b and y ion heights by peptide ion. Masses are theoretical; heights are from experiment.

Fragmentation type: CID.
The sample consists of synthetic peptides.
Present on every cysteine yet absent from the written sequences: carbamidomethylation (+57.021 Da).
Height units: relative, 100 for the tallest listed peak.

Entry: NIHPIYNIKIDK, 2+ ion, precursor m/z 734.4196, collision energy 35
262.140 3 y2
365.193 27 b3
365.727 5 y6(2+)
369.700 3 b6(2+)
375.224 4 y3
503.319 4 y4
547.311 2 b9(2+)
552.327 7 y9(2+)
575.330 3 b5
603.853 9 b10(2+)
616.403 2 y5
620.856 81 y10(2+)
661.367 25 b11(2+)
677.398 4 y11(2+)
852.436 2 b7
893.509 5 y7
965.520 11 b8
1006.593 5 y8
1093.615 5 b9
1103.646 100 y9
1206.699 2 b10
1240.705 7 y10
1321.726 2 b11

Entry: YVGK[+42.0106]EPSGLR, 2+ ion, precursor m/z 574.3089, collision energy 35
175.119 1 y1
263.139 17 b2
320.160 2 b3
345.224 3 y3
414.732 2 y7(2+)
432.257 2 y4
443.243 23 y8(2+)
490.266 21 b4
492.777 7 y9(2+)
529.309 50 y5
619.309 19 b5
658.352 45 y6
803.393 1 b7
828.457 6 y7
885.479 100 y8
973.499 4 b9
984.547 1 y9

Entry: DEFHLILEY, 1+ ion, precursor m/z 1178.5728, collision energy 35
529.204 16 b4
642.288 55 b5
755.372 79 b6
787.435 5 y6
868.456 58 b7
934.503 7 y7
997.499 100 b8
1063.546 3 y8

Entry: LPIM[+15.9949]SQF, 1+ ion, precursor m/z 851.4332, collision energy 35
294.145 11 y2
324.228 7 b3
381.177 6 y3
471.264 38 b4
528.212 28 y4
558.296 30 b5
641.296 12 y5
686.354 100 b6
738.349 52 y6

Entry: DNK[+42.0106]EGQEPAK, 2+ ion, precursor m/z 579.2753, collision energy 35
218.150 2 y2
230.077 11 b2
286.656 6 y5(2+)
315.203 46 y3
400.183 71 b3
422.178 7 b7(2+)
444.245 45 y4
464.740 99 y8(2+)
470.704 27 b8(2+)
506.223 6 b9(2+)
521.762 51 y9(2+)
529.225 57 b4
572.304 9 y5
586.247 6 b5
629.325 100 y6
714.305 26 b6
758.368 90 y7
843.348 37 b7
928.473 30 y8
1011.438 9 b9

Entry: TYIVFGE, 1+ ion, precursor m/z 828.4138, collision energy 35
265.118 21 b2
352.150 14 y3
378.202 55 b3
451.219 34 y4
477.271 79 b4
564.303 27 y5
624.339 100 b5
681.361 58 b6
727.366 1 y6

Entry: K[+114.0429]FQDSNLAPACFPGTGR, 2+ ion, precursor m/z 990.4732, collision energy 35
390.210 3 y4
487.262 17 y5
518.272 3 b3
633.299 5 b4
634.331 11 y6
720.331 2 b5
794.361 7 y7
795.870 2 y15(2+)
834.374 3 b6
865.398 2 y8
947.458 15 b7
962.451 100 y9
1018.495 45 b8
1033.488 28 y10
1115.548 1 b9
1146.572 6 y11
1186.585 4 b10
1260.615 4 y12
1346.616 6 b11
1347.647 11 y13
1462.674 5 y14
1493.684 14 b12
1590.737 4 y15
1748.806 1 b15

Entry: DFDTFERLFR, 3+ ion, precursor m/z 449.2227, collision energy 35
175.119 1 y1
263.103 10 b2
296.190 1 y4(2+)
360.711 2 y5(2+)
378.130 2 b3
434.245 5 y6(2+)
484.769 14 y7(2+)
542.283 100 y8(2+)

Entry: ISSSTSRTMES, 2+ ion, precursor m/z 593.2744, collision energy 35
201.123 9 b2
235.092 7 y2
288.155 1 b3
366.133 5 y3
375.187 3 b4
406.184 2 y7(2+)
449.700 2 y8(2+)
467.181 16 y4
476.235 23 b5
493.216 22 y9(2+)
536.732 17 y10(2+)
540.753 100 b10(2+)
563.267 14 b6
623.282 8 y5
710.314 23 y6
719.368 13 b7
811.361 17 y7
820.416 12 b8
898.393 15 y8
951.456 42 b9
985.425 43 y9
1072.458 13 y10
1080.499 2 b10